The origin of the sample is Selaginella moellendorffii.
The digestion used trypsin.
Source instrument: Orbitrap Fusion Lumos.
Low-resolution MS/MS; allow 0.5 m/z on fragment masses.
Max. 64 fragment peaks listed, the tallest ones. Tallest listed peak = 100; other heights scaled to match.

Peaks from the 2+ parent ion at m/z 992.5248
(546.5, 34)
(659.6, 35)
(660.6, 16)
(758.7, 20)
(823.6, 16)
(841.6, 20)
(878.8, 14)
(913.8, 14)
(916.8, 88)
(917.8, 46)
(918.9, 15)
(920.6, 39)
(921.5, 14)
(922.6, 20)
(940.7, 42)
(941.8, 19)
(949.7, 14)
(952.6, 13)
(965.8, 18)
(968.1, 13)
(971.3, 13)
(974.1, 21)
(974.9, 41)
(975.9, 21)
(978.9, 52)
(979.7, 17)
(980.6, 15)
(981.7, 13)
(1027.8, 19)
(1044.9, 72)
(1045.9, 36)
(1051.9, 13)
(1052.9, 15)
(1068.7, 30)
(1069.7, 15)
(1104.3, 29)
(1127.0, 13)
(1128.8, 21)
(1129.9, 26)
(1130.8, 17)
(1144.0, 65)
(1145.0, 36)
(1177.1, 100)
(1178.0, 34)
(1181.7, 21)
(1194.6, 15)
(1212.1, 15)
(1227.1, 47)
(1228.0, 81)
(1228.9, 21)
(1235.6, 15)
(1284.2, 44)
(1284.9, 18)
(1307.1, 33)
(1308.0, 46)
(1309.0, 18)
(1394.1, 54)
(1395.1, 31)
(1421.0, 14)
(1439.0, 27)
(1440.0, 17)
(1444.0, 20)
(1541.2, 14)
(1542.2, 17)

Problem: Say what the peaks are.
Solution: y9 916.8; y10 1044.9; y11 1144.0; y13 1394.1; y9 13C 917.8; b9 940.7; y10 13C 1045.9; y11 13C 1145.0; y6 659.6; y5 546.5; y12 1307.1; y13 13C 1395.1; b10 1068.7; b14 1439.0; b9-H2O 922.6; y7 758.7; b8 841.6; y10-NH3 1027.8; b9 13C 941.8; b14 13C 1440.0; y14 13C 1542.2; b8-H2O 823.6; b10 13C 1069.7; b14-H2O 1421.0; y14 1541.2; y17^2 913.8

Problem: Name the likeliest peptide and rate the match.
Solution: SAVDAFSYVQGTVLSLAQK, confident, 99%

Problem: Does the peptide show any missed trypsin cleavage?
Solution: None.

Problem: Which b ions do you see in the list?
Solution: b8, b9, b10 and b14.